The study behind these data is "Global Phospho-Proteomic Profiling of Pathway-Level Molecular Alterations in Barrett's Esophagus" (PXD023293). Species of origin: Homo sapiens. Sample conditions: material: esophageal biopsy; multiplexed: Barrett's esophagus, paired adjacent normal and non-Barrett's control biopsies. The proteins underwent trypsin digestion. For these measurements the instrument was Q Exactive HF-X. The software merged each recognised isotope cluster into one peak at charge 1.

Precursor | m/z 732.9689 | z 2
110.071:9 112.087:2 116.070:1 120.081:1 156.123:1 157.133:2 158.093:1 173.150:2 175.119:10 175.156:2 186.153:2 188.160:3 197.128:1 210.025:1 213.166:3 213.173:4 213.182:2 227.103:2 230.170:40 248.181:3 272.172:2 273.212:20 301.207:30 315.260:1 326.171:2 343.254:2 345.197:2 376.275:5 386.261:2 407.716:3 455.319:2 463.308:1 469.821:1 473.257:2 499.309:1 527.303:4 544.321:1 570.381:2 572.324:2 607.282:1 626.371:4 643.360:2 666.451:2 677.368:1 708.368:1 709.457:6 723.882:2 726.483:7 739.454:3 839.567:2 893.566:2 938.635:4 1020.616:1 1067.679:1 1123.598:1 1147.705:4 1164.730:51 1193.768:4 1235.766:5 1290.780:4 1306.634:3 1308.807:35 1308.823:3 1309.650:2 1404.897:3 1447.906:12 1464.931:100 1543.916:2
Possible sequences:
- (tmt)-APEVLPK(tmt)PR, probability 99%
PTMs: a TMT 6/10/11-plex tag on the N-terminus and a TMT 6/10/11-plex tag on K7 | Chemical formula: C62[13C]8H119N15[15N]2O16 | Calculated monoisotopic mass: 1463.9230 Da | Share of listed intensity explained: 68% | Backbone bonds with an ion: 7 of 8 | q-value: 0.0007 | Protein match: Cytochrome c oxidase subunit 6C (COX6C, P09669) | Residues: 2-10 | Observed mass: 1463.923 Da | Stretches of unproven order: P6-K7
Labelled peaks:
parent: 1464.93
y8: 1164.73
tag ion: 230.17
b1: 301.21
a1: 273.21
y1: 175.12
y4: 726.48
y4-NH3: 709.46
y6: 938.64
y8-NH3: 1147.71
b7: 1193.77
b3: 527.30
b4: 626.37
b5: 739.45
y5: 839.57
y2: 272.17
int PEV: 326.17
int PEVLPK(tmt): 893.57
imm R-NH3: 112.09
y1-NH3: 158.09
y6++: 469.82
y7: 1067.68
a3: 499.31